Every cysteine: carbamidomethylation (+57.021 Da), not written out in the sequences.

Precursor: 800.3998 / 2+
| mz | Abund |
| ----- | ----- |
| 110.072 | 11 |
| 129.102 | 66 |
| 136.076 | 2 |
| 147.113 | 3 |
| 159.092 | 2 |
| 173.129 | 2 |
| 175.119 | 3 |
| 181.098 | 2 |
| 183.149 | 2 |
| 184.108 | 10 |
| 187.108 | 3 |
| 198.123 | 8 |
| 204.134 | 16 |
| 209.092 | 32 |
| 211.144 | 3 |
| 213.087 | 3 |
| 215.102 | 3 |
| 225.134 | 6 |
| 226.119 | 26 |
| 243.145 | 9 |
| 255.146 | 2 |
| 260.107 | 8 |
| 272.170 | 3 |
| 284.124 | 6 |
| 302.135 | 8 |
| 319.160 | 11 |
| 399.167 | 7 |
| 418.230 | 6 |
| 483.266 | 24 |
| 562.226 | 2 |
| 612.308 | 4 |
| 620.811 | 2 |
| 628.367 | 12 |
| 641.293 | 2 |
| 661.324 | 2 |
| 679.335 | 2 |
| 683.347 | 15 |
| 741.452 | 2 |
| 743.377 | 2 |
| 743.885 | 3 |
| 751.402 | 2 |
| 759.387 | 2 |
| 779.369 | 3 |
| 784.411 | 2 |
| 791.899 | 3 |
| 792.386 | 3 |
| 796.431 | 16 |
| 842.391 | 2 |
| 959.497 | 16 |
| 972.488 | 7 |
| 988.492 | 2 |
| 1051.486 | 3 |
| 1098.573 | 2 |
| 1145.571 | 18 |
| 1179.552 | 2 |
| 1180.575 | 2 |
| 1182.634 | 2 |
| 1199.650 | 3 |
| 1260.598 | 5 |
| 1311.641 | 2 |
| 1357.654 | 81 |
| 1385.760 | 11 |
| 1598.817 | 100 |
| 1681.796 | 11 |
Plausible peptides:
1. NKPDWYLAEPNPR (prob. 0.99)
Chemical formula: C73H106N20O21; Theoretical neutral mass: 1598.7841 Da; Precursor error: +0.6 ppm; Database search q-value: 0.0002; Protein: Glutathione S-transferase omega (NEMVEDRAFT_v1g210927, A7SEA2); Protein positions: 53-65; Species: Nematostella vectensis; Measured neutral mass: 1598.785 Da
Annotation:
ion	m/z
imm(Y)	136.076
imm(W)	159.092
y1	175.119
b2-H2O	225.134
b2-NH3	226.119
b2	243.145
y2-NH3	255.146
y2	272.170
internal PDW	399.167
y4	483.266
internal PDWY	562.226
y5	612.308
y11++	679.335
y6	683.347
y12++	743.377
y12++ isotope	743.885
y7	796.431
y8	959.497
b8	988.492
y9	1145.571
y10	1260.598
y11	1357.654

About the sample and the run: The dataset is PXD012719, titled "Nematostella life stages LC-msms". Sample origin: Nematostella vectensis. Cleavage enzyme: trypsin. The experiment used Q Exactive as its mass spectrometer. Multiply charged fragments may be listed at their singly charged m/z, since the data were charge-deconvoluted.